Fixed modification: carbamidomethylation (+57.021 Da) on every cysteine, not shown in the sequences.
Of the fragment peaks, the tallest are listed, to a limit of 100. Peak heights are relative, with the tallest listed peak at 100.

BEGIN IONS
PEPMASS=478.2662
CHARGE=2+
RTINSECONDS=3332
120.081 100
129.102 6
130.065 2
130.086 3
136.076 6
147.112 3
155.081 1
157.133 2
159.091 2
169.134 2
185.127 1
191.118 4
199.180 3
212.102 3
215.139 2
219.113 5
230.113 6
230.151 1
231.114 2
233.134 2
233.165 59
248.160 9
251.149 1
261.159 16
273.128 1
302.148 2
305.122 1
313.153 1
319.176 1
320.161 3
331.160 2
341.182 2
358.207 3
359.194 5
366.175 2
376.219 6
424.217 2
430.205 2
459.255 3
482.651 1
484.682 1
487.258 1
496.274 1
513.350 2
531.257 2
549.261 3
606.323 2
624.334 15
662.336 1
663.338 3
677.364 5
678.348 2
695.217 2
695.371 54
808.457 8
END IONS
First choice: FLAFTQTK - high
Modified residues: none | Molecular formula: C46H70N10O12 | Matched intensity: 87% | Backbone bonds with an ion: 6 of 7 | From protein: Tetranectin (CLEC3B, P05452) | Taxon: Homo sapiens | Observed mass: 954.518 Da | Cleavage: one end was not made by the enzyme | Order not fixed by the main ion series: F4-T5
Peak assignments: 120.081 (immonium F), 233.165 (a2), 695.371 (y6), 261.159 (b2), 624.334 (y5), 248.160 (y2), 808.457 (y7), 230.113 (TQ internal), 129.102 (y1-H2O), 376.219 (y3), 359.194 (y3-NH3), 677.364 (y6-H2O), 219.113 (AF internal), 191.118 (AF-CO internal), 147.112 (y1), 358.207 (y3-H2O), 459.255 (y4-H2O), 320.161 (AFT internal), 212.102 (TQ-H2O internal), 130.086 (y1-NH3), 678.348 (y6-NH3), 331.160 (TQT internal), 157.133 (LA-CO internal), 606.323 (y5-H2O), 302.148 (AFT-H2O internal), 313.153 (TQT-H2O internal), 230.151 (y2-H2O), 185.127 (LA internal)

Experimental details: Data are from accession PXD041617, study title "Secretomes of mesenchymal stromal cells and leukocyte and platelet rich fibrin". The biological source of the sample is Homo sapiens. The sample: material: L-PRF conditioned medium; extract: conditioned medium, 3 kDa ultrafiltration. Enzyme used for proteolysis: trypsin. MS instrument: LTQ Orbitrap Elite | fragmentation: HCD.